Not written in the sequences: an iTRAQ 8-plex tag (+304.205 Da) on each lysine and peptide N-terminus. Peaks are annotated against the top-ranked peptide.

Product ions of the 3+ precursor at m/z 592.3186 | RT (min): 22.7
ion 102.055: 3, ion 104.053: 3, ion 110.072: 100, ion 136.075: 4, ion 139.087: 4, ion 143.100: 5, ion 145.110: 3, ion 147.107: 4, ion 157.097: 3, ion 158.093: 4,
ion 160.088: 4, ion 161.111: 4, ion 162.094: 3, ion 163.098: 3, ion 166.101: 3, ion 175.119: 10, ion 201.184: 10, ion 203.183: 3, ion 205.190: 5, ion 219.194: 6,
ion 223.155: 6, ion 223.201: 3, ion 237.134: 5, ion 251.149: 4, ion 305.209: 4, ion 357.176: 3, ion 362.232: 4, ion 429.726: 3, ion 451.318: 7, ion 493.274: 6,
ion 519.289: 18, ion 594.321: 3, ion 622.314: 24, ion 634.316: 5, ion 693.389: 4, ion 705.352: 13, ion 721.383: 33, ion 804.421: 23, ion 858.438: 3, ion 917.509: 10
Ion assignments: 175.12 (y1+) | 519.29 (y5+) | 634.32 (y6+) | 705.35 (y7+) | 804.42 (y8+) | 917.51 (y9+) | 362.23 (b1+) | 493.27 (b2+) | 622.31 (b3+) | 721.38 (b4+) | 858.44 (b5+) | 429.73 (b5++) | 158.09 (y1-NH3+) | 594.32 (a3+) | 693.39 (a4+) | 223.16 (int. HI-CO) | 237.13 (int. VH) | 251.15 (int. HI) | 357.18 (int. VADA) | 102.06 (imm. E) | 104.05 (imm. M) | 110.07 (imm. H)
Rank 1: GMEVHIVADAVSSR
Est. probability: 0.99
PTMs: only the fixed ones
Bond coverage: 10 of 13
Observed mass: 1773.934 Da

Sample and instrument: Material from Acanthochromis polyacanthus was analysed. The sample was digested using trypsin. The instrument in this experiment was Q Exactive HF.